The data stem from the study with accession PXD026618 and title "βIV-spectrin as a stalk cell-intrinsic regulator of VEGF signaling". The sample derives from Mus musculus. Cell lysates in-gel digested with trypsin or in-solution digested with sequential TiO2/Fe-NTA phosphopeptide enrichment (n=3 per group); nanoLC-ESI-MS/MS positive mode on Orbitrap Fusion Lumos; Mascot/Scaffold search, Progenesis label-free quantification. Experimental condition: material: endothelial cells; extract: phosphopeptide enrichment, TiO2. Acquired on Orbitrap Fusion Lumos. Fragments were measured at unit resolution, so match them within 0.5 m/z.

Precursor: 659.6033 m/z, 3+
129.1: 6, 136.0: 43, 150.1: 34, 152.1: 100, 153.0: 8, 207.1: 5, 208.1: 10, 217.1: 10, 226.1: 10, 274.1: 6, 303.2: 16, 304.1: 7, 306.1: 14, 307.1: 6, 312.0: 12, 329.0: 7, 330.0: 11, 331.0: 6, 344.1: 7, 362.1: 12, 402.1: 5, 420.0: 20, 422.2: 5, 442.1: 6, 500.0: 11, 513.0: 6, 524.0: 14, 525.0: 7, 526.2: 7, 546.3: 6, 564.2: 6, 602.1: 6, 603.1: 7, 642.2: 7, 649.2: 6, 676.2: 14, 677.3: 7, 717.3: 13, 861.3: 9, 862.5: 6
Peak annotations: none made
Peptide call: not identified
Observed mass: 1975.788 Da